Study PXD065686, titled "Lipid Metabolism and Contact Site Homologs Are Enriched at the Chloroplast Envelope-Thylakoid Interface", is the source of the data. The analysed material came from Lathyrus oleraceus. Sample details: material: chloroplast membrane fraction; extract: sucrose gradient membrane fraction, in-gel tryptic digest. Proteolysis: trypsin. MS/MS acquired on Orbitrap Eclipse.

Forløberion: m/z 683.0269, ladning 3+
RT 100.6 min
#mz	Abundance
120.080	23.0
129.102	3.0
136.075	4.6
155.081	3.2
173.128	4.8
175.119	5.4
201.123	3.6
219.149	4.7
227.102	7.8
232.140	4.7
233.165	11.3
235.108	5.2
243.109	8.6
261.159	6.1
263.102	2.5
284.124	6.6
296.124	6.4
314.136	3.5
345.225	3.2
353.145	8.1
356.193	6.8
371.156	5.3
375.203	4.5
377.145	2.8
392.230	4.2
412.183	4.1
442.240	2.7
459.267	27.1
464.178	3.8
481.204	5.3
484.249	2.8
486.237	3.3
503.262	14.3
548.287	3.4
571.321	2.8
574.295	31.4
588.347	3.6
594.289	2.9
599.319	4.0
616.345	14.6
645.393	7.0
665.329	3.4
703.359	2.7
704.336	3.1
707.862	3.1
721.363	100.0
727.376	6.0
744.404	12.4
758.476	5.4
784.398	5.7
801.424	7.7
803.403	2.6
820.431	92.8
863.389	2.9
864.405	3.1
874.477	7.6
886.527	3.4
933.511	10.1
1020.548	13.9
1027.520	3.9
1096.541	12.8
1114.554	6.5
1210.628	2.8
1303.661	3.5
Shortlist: {"FLNQIQGPESIVFDNLGR": "secure, 99%"}
Mods: none; Formula: C92H143N25O28; Calculated mass: 2046.0534 Da; Bond coverage: 15 of 17; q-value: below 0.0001
Labelled peaks:
175.119,y_1 +R
232.140,y_2 +G
345.225,y_3 +L
459.267,y_4 +N
574.295,y_5 +D
721.363,y_6 +F
820.431,y_7 +V
933.511,y_8 +I
1020.548,y_9 +S
1303.661,y_12 +GPE
261.159,b_2 +FL
375.203,b_3 +N
503.262,b_4 +Q
616.345,b_5 +I
744.404,b_6 +Q
801.424,b_7 +G
1027.520,b_9 +PE
1114.554,b_10 +S
442.240,y_4-NH3
703.359,y_6-H2O
704.336,y_6-NH3
803.403,y_7-NH3
486.237,b_4-NH3
599.319,b_5-NH3
727.376,b_6-NH3
784.398,b_7-NH3
1096.541,b_10-H2O
233.165,a_2
588.347,a_5
155.081,internal GP
173.128,internal SI-CO
201.123,internal SI
227.102,internal PE
235.108,internal FD-CO
243.109,internal NQ
263.102,internal FD
284.124,internal GPE
296.124,internal PES-H2O
314.136,internal PES
356.193,internal LNQ
371.156,internal GPES
377.145,internal FDN
412.183,internal QGPE
484.249,internal NQIQ
120.080,immonium F